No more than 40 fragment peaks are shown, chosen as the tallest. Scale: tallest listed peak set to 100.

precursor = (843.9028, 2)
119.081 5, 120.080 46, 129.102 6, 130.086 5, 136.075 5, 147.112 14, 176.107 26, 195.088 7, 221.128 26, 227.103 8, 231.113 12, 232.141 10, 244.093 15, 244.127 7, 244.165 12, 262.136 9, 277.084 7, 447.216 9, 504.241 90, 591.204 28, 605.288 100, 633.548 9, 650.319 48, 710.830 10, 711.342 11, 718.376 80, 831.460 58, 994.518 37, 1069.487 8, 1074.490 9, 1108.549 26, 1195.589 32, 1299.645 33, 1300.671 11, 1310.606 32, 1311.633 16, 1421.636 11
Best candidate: FTQDSNYLLTGGQDK (high)
Molecular formula: C73H111N19O27 | Monoisotopic mass: 1685.7897 Da | Mass error: +0.8 ppm | Share of listed intensity explained: 73% | Source protein: Serine-threonine kinase receptor-associated protein (STRAP, Q9Y3F4) | Organism: Homo sapiens | Residues the ladder does not order: F1-Q3, G12-Q13
What each peak is: 120.080 = imm. F, 129.102 = y1-H2O, 130.086 = y1-NH3, 136.075 = imm. Y, 147.112 = y1, 221.128 = a2, 231.113 = b2-H2O, 244.093 = QD internal, 244.127 = y2-H2O, 262.136 = y2, 447.216 = y4, 504.241 = y5, 605.288 = y6, 710.830 = y13-H2O^2+, 711.342 = y13-NH3^2+, 718.376 = y7, 831.460 = y8, 994.518 = y9, 1108.549 = y10, 1195.589 = y11, 1310.606 = y12, 1421.636 = y13-NH3

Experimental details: Sample origin: Homo sapiens. Fragmentation technique: HCD.